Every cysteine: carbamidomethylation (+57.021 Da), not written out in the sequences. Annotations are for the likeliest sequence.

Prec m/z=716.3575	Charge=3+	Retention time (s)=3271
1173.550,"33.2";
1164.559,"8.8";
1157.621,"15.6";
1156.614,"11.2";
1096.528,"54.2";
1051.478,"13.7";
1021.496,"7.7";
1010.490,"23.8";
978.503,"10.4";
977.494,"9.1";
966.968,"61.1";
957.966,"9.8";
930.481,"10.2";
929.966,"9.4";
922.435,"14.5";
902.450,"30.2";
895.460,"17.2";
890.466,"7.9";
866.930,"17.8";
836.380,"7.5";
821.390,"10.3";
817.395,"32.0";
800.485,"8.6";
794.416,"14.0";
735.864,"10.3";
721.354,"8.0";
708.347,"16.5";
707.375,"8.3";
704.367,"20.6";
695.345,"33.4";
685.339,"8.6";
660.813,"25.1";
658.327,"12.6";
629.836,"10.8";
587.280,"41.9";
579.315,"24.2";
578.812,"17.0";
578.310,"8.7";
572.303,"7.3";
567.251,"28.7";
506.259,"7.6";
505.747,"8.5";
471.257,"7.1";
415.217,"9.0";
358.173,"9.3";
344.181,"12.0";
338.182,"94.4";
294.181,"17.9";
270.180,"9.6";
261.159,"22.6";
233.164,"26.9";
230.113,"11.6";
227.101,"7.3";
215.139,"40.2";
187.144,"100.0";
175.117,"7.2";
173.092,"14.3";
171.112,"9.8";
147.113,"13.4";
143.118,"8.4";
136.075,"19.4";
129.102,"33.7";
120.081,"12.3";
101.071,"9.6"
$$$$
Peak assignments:
mz,ion
147.113,y1
294.181,y2
506.259,y4
721.354,y6
1021.496,y9
685.339,y12^2
735.864,y13^2
817.395,y14^2
866.930,y15^2
902.450,y16^2
966.968,y17^2
215.139,b2
344.181,b3
415.217,b4
129.102,y1-18
957.966,y17-18^2
187.144,a2
358.173,internal DKN
120.081,immonium F
136.075,immonium Y
Sequence: TLEAVYTGYKGDKNTPDFK (confident)
Formula: C97H147N23O32; Calculated monoisotopic mass: 2146.0582 Da; Precursor mass error: -3.5 ppm; Bond coverage: 11 of 18
Probably mixed in: LFYDTVKGGDYR, charge 2, m/z 717.36; its peaks: y1 175.117, b2 261.159, y2 338.182, y5 567.251, y6 695.345, y7 794.416, y8 895.460, y9 1010.490, b10 1096.528, y10 1173.550

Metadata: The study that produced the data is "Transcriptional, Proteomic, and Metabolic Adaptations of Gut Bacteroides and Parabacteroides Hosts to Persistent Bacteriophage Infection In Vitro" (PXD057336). Digestion protease: trypsin. MS instrument: Orbitrap Exploris 480 | fragmentation: HCD.